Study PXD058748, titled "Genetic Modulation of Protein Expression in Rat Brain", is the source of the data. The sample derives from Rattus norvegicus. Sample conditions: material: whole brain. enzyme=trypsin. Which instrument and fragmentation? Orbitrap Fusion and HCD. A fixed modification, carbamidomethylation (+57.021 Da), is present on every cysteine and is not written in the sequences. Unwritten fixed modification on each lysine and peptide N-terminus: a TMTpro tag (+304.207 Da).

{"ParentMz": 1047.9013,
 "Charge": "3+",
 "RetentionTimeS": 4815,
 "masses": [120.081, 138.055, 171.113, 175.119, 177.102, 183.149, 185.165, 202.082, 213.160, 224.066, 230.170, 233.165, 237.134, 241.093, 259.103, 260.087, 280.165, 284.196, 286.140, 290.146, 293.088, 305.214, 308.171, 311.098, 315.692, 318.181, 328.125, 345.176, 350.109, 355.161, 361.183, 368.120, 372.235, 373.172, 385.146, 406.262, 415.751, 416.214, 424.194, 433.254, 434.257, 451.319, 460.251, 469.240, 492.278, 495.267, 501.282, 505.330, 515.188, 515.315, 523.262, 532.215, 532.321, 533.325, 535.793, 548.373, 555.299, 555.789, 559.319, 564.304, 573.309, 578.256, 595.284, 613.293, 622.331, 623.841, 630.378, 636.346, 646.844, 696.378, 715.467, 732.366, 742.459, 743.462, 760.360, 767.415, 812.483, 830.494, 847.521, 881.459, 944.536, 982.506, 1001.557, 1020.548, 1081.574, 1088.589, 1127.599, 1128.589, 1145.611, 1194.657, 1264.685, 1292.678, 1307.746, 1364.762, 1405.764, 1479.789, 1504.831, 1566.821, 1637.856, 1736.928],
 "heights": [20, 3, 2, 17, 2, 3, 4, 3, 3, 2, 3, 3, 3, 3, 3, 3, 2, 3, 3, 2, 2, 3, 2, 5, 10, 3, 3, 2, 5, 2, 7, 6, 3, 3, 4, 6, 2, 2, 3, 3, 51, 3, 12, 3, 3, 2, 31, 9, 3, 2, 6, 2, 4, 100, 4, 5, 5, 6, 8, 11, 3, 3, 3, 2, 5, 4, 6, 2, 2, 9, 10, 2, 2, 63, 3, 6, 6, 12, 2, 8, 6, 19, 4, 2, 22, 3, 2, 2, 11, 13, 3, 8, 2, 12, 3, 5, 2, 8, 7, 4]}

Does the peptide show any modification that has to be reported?
Nope.

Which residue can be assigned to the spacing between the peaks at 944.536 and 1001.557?
For a gap of 57.021, the match is glycine (G), with residue mass 57.021.

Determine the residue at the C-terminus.
Arginine (R).

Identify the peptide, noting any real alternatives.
{"EVPISNGSGFIVASDGLIVTNAHVVADR": "secure, 99%"}

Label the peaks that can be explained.
175.119	y1
290.146	y2
361.183	y3
460.251	y4
559.319	y5
280.165	y5^2+
696.378	y6
767.415	y7
881.459	y8
982.506	y9
1081.574	y10
1194.657	y11
1307.746	y12
1364.762	y13
1479.789	y14
1566.821	y15
1637.856	y16
1736.928	y17
434.257	b1
533.325	b2
630.378	b3
743.462	b4
830.494	b5
944.536	b6
1001.557	b7
1088.589	b8
1145.611	b9
1292.678	b10
1405.764	b11
1504.831	b12
515.315	b2-H2O
812.483	b5-H2O
1127.599	b9-H2O
1128.589	b9-NH3
406.262	a1
505.330	a2
715.467	a4
1264.685	a10
171.113	int(VA)
185.165	int(IV-CO)
202.082	int(SN)
213.160	int(IV)
237.134	int(HV)
241.093	int(SNG-H2O)
259.103	int(SNG)
260.087	int(SDG)
284.196	int(IVA)
286.140	int(DGL)
308.171	int(AHV)
318.181	int(GFI)
373.172	int(VASD)
424.194	int(TNAH)
469.240	int(PISNG)
120.081	imm(F)
305.214	cleaved tag

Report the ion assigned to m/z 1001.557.
m/z: 1001.557 | Ion: b7 | Description: the first 7 residues (EVPISNG), charge 1+